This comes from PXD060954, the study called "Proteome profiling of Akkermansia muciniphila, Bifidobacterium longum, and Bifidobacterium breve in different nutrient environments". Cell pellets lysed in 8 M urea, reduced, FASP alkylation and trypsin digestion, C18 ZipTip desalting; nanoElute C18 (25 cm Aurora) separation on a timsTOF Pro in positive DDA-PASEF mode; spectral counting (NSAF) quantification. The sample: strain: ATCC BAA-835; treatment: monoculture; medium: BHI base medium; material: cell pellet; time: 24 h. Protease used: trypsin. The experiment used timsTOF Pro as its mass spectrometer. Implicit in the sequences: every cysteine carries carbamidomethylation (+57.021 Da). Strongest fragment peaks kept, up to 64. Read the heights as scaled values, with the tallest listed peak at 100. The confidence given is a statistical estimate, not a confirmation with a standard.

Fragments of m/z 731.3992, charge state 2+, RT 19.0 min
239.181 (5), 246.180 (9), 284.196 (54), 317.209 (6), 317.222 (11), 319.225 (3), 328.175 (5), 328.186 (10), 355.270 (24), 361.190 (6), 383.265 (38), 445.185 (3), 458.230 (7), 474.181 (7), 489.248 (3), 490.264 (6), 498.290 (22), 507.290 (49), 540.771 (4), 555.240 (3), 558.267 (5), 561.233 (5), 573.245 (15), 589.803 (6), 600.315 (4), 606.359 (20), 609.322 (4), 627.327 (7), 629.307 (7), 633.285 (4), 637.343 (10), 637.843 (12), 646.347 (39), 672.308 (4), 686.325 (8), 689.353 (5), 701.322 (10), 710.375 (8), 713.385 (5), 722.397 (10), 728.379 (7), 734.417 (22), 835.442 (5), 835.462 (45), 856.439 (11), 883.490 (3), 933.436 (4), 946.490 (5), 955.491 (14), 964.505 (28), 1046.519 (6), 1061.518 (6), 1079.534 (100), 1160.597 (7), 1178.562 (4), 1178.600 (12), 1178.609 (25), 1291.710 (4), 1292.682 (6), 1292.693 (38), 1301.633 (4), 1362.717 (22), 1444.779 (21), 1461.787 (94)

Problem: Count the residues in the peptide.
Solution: The peptide is 13 residues long.

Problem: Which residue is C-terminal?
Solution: K (lysine).

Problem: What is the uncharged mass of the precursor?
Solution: Subtract 1.00728 from the m/z and multiply the result by 2: 1460.784 Da.

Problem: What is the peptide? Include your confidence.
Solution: VALVDETQVW[Trp->Kynurenin]AVK
Reliability: 90%

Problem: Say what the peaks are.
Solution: y2 = 246.180 | y3 = 317.222 | y4 = 507.290 | y5 = 606.359 | y6 = 734.417 | y7 = 835.462 | y8 = 964.505 | y9 = 1079.534 | y10 = 1178.609 | y10 2+ = 589.803 | y11 2+ = 646.347 | y12 = 1362.717 | b3 = 284.196 | b4 = 383.265 | b5 = 498.290 | b6 = 627.327 | b7 = 728.379 | b8 = 856.439 | y4-NH3 = 490.264 | y8-H2O = 946.490 | y9-H2O = 1061.518 | y10-H2O = 1160.597 | y11-H2O 2+ = 637.343 | b6-H2O = 609.322 | b7-H2O = 710.375 | a4 = 355.270 | prec-H2O 2+ = 722.397 | prec = 1461.787 | int. LVD = 328.186 | int. DETQ = 474.181 | y11-H2O 2+ 13C = 637.843